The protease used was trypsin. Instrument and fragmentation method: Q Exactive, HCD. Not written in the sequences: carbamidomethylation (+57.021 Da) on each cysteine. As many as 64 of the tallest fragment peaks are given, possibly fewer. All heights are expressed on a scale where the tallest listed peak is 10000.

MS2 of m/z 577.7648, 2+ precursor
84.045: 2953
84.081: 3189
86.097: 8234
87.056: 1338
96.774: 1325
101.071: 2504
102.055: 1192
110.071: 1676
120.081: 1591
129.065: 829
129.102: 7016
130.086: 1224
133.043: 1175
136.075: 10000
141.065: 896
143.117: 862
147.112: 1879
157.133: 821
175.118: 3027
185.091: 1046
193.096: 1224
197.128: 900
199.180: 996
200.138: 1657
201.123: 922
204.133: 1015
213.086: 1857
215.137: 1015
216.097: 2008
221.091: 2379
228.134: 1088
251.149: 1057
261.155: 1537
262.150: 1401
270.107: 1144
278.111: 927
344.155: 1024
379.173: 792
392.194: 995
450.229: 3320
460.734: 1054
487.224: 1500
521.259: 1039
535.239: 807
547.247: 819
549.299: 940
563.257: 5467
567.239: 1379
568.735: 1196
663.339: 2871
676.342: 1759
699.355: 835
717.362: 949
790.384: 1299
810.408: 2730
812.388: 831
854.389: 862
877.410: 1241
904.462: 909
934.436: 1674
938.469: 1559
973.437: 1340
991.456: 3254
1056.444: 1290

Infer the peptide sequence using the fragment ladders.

At charge 2+, a precursor m/z of 577.7648 gives a neutral mass of 1153.515 Da.

From a start of water plus a proton (19.018), the y ions read from the C-terminal end:
y1 147.112: +128.094 = K
y2 204.133: +57.021 = G
y3 261.155: +57.022 = G
y4 392.194: +131.039 = M
y6 563.257: +171.063 = a gap that fits G + N (order open)
y7 676.342: +113.085 = L/I
y8 790.384: +114.042 = N
y9 877.410: +87.026 = S
y10 934.436: +57.026 = G
y11 991.456: +57.020 = G
Subtract the last y ion from the whole peptide (MH+): 163.07 = Y

b series (read from the N-terminus; start 1.007, a proton):
b2 221.091: +220.084 = a gap that fits G + Y (order open)
b3 278.111: +57.020 = G

The steps fix YGGSNL{171.063}MGGK, where a mass stands for residues that they leave open. Each L may be isoleucine.

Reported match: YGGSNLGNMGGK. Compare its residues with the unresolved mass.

GN weighs 171.064, for the gap of 171.063.
Calculated mass 1153.519 Da; observed 1153.515 Da.

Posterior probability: 0.99
Peak identities: 147.112 [y1] | 204.133 [y2] | 261.155 [y3] | 392.194 [y4] | 563.257 [y6] | 676.342 [y7] | 790.384 [y8] | 877.410 [y9] | 934.436 [y10] | 991.456 [y11] | 221.091 [b2] | 278.111 [b3] | 129.102 [y1-18] | 130.086 [y1-17] | 487.224 [y11-18^2+] | 193.096 [a2] | 84.081 [immonium K-17] | 86.097 [immonium L/I] | 87.056 [immonium N] | 136.075 [immonium Y]